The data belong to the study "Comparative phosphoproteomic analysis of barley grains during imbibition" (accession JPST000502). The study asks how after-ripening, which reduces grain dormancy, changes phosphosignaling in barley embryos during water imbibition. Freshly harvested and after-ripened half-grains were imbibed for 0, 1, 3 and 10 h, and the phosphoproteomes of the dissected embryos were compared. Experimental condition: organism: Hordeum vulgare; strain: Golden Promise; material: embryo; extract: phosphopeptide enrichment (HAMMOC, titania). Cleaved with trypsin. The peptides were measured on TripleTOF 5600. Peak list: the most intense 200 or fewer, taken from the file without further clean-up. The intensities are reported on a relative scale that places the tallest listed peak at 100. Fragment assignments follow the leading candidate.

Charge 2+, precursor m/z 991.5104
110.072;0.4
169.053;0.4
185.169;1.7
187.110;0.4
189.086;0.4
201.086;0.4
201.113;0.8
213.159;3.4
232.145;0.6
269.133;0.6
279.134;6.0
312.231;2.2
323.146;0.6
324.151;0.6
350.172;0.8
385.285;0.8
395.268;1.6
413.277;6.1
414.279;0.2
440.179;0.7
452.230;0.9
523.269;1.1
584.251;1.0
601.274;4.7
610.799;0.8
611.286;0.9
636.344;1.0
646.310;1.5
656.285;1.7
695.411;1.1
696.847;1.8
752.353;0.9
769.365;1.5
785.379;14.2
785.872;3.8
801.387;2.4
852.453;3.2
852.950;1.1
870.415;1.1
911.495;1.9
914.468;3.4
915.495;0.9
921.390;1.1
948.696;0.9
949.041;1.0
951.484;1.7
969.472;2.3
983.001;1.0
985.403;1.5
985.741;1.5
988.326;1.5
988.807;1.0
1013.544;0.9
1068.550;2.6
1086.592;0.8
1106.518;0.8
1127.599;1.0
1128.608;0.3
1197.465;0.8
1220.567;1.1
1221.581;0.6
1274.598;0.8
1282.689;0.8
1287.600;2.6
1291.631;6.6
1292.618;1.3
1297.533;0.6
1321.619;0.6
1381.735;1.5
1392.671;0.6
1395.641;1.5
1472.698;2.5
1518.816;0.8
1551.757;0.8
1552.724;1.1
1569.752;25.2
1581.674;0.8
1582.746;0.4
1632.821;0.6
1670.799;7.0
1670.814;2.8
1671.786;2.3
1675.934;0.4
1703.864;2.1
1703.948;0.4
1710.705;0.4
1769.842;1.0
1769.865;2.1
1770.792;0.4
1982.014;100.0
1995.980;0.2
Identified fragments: 110.072: imm H, 213.159: b2, 279.134: y2, 312.231: b3, 323.146: int(HNA), 350.172: y3, 385.285: a4, 395.268: b4-H2O, 413.277: b4, 414.279: b4 13C, 584.251: y5-NH3, 601.274: y5, 656.285: int(PGQC[Carbamidomethyl]NV), 695.411: b7, 785.379: y14++, 801.387: y7, 852.453: b16++, 852.950: b16++ 13C, 914.468: y8, 951.484: b9-H2O, 969.472: b9, 983.001: p-NH3++, 1013.544: y9, 1068.550: b10, 1127.599: y10, 1128.608: y10 13C, 1282.689: b12, 1287.600: y11, 1381.735: b13, 1472.698: y13, 1518.816: b14, 1551.757: y14-H2O, 1552.724: y14-NH3, 1569.752: y14, 1670.799: y15, 1703.864: b16, 1769.865: y16, 1982.014: p
Suggested sequence: VLVTPGQC[Carbamidomethyl]NVLTVHNAPY
Match probability: 99%
Mods: carbamidomethylation on C8
Formula: C88H140N24O26S
Precursor mass error: -1.5 ppm
Explained intensity: 78%
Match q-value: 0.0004
Observed mass: 1981.006 Da
Residues the ladder does not order: V1-L2, G6-Q7, P17-Y18